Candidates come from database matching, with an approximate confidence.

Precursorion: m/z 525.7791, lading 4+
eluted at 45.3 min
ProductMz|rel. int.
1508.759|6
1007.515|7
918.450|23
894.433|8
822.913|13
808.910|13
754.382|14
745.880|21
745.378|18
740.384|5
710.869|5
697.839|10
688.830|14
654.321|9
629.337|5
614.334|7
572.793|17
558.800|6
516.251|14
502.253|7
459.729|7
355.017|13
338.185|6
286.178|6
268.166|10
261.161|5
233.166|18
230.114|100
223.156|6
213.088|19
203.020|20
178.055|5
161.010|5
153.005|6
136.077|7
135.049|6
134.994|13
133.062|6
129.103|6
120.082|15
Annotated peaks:
m/z 133.06: y1 +N
m/z 230.11: y2 +P
m/z 1007.52: b9
m/z 572.79: b10++ +H
m/z 629.34: b11++ +L
m/z 710.87: b12++ +Y
m/z 754.38: b13++ +S
m/z 213.09: y2-NH3
m/z 745.38: b13-H2O++
m/z 745.88: b13-NH3++
m/z 268.17: internal-GPL
m/z 338.19: internal-SLH
m/z 136.08: imm(Y)
Best match: LPDERGPLEHLYSLHIPN 90%
Monoisotopic mass: 2099.0800 Da
Explained intensity: 47%
From protein: Insulin-like growth factor-binding protein 2 (IGFBP2, P18065)
Specificity: one end was not made by the enzyme
Residues the ladder does not order: L1-E9, L14-I16

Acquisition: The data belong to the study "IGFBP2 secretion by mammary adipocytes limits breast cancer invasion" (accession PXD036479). This sample is of Homo sapiens origin. Sample conditions: material: conditioned medium; extract: GFP-trap immunoprecipitation after DTBP cross-linking. The proteins were cleaved with trypsin. Precursors were fragmented using HCD; instrument: Q Exactive HF.